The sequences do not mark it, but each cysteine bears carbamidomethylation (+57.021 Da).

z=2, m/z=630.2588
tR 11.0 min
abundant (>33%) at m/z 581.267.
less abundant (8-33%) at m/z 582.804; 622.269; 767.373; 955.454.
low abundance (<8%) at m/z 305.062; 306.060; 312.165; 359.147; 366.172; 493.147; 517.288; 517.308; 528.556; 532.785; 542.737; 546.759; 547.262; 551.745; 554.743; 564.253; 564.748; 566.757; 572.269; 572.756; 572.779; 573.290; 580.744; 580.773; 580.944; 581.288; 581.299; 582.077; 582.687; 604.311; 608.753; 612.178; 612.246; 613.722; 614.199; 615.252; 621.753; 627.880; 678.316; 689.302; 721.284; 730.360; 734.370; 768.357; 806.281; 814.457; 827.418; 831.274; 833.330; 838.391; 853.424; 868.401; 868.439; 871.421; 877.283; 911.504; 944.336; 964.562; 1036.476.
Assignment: S[Phospho]HSTYSSTPGR (prob. 0.99)
Modifications: phosphorylation on S1
Molecular formula: C48H75N16O22P
Theoretical neutral mass: 1258.4979 Da
Precursor mass error: +4.0 ppm
Matched intensity: 43%
Cleavages seen: 4 of 10
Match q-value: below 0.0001
From protein: Nucleosome-remodeling factor subunit BPTF (BPTF, Q12830)
Location: 196-206
Organism: Homo sapiens
Marked peaks: 604.311 = y6 | 767.373 = y7 +Y | 955.454 = y9 +ST | 546.759 = y10++ +H | 305.062 = b2 +S[Phospho]H | 493.147 = b4 +ST | 312.165 = y3-NH3 | 581.267 = parent-H3PO4++ | 621.753 = parent-NH3++ | 547.262 = y10++ iso1

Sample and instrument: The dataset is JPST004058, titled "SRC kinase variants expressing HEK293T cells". The origin of the sample is Homo sapiens. Recorded for this sample: strain: HEK293T; material: cell lysate; extract: TiO2 phosphopeptide enrichment. Enzyme used for proteolysis: trypsin.